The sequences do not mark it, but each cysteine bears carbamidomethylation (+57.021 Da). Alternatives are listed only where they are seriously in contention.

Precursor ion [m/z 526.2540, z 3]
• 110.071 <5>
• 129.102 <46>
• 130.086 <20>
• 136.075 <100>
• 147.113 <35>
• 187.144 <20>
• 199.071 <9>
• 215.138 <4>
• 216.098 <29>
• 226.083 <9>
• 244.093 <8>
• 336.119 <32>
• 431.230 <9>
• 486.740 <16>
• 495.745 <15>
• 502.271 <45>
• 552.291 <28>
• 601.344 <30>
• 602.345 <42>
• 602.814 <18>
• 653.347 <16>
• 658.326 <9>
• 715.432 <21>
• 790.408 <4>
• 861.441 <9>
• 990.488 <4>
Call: NEETLEAHTYLEK [99%]
Modifications: none | Calculated monoisotopic mass: 1575.7417 Da | Bond coverage: 8 of 12 | Neutral mass: 1575.740 Da | Order not fixed by the main ion series: N1-E2, T9-E12
What each peak is: 110.071 -> H immonium, 129.102 -> y1-H2O, 130.086 -> y1-NH3, 136.075 -> Y immonium, 147.113 -> y1, 187.144 -> TL-CO internal, 215.138 -> TL internal, 216.098 -> a2, 226.083 -> b2-H2O, 244.093 -> b2, 431.230 -> y7^2, 486.740 -> y8-H2O^2, 495.745 -> y8^2, 552.291 -> y9^2, 602.814 -> y10^2, 653.347 -> y5, 658.326 -> y11-H2O^2, 790.408 -> y6, 861.441 -> y7, 990.488 -> y8

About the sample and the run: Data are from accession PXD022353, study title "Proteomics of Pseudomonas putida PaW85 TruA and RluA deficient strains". Biological source: Pseudomonas putida KT2440. Recorded for this sample: strain: PaW85 (KT2440 isogenic); material: whole cells; genotype: wild type; medium: M9 glucose + casamino acids; time: mid-log phase. Protease: trypsin. Run on LTQ Orbitrap XL.